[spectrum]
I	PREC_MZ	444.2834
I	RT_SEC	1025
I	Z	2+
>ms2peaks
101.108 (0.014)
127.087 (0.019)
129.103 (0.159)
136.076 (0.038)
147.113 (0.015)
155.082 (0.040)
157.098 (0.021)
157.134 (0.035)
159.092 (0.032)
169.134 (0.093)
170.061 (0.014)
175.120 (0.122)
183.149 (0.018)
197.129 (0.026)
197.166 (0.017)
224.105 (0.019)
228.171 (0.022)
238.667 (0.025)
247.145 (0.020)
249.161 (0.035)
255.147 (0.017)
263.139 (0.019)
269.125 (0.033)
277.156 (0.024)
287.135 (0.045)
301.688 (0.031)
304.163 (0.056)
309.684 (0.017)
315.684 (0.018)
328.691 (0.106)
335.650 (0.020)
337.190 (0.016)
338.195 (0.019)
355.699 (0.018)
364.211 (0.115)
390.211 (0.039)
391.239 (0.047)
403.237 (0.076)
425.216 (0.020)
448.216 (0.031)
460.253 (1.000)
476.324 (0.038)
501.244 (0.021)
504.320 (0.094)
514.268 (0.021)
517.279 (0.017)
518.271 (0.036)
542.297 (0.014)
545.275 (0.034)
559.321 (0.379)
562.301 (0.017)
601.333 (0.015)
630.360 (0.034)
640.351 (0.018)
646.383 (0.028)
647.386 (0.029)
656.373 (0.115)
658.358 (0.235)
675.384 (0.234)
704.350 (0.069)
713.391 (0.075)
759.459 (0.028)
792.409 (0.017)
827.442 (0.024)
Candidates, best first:
#1 KIKELEK (confidence 40%)
#2 KLGTDLLK (confidence 15%)
The evidence is split between these peptides.
Precursor neutral mass: 886.552 Da
Explained peaks (top candidate): {"101.108": "a1", "129.103": "y1-H2O", "147.113": "y1", "646.383": "y5", "759.459": "y6"}
Likely interfering peptide: KVYINGPVGVER (3+), giving y1 175.120, b2 228.171, y2 304.163, y4 460.253, b4 504.320, y5 559.321, y6 656.373, b6 675.384, y7 713.391, y8 827.442

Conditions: The study covers Nitratidesulfovibrio vulgaris str. Hildenborough and Methanococcus maripaludis S2. Sample details: treatment: monoculture; material: whole cells; medium: CCMA medium, anaerobic, 37 °C; time: stationary phase. Digested with trypsin. Mass spectrometer: Orbitrap Exploris 480. Fragmentation method: HCD.